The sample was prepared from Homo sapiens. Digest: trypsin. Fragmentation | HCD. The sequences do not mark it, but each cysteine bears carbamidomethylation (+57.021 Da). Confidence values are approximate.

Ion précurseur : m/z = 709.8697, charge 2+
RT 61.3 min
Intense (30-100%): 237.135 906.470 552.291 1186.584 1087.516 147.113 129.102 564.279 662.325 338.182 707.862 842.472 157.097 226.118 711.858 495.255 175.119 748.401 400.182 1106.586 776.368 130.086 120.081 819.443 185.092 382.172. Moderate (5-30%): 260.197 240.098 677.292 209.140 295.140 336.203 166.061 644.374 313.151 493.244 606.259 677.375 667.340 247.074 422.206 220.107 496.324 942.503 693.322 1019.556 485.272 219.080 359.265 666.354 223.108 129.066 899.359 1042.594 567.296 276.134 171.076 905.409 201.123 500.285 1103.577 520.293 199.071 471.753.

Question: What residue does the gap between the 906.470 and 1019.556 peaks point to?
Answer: For a gap of 113.086, the match is leucine or isoleucine (L/I), with residue mass 113.084.

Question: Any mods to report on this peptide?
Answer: Yes, list oxidation on M12.

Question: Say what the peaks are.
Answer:
  147.11 y1 +K
  422.21 y3 +M(ox)Q
  493.24 y4 +A
  564.28 y5 +A
  748.40 y7 +AI
  819.44 y8 +A
  906.47 y9 +S
  1019.56 y10 +L
  1106.59 y11 +S
  666.35 y13++ +PQ
  185.09 b2 +SP
  313.15 b3 +Q
  400.18 b4 +S
  129.10 y1-H2O
  130.09 y1-NH3
  500.29 y5-CH4SO
  842.47 y9-CH4SO
  1042.59 y11-CH4SO
  295.14 b3-H2O
  382.17 b4-H2O
  495.26 b5-H2O
  157.10 a2

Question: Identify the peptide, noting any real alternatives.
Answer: SPQSLSAAIAAM(ox)QK, secure, 99%

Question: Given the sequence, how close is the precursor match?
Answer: The calculated m/z is 709.8690, so the error is +0.9 ppm.

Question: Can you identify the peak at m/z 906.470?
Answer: That peak, m/z 906.470, is y9: the last 9 residues (SAAIAAMQK), charge 1+.

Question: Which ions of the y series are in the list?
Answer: y1, y3, y4, y5, y7, y8, y9, y10, y11 and y13.